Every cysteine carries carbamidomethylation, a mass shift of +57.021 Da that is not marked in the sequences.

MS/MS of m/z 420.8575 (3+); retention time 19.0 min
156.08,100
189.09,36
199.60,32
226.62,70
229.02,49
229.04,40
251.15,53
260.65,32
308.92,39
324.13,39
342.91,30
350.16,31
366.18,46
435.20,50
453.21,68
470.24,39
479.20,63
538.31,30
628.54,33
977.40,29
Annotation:
156.08  y1 +H
350.16  y3 +GH
479.20  y4 +E
251.15  b2 +LH
366.18  b3 +D
453.21  b4 +S
435.20  b4-H2O
Shortlist:
  LHDSISEEGHH - 99%
Molecular formula: C52H77N17O20
Theoretical neutral mass: 1259.5531 Da
Explained intensity: 45%
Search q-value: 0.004
Stretches of unproven order: L1-H2, I5-E7, G9-H10

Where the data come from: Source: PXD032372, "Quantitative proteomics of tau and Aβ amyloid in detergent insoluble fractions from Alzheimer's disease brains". The biological source of the sample is Homo sapiens. Sample details: material: frontal cortex; clinical group: Alzheimer's disease. The digestion used trypsin. These are HCD spectra acquired on Orbitrap Eclipse.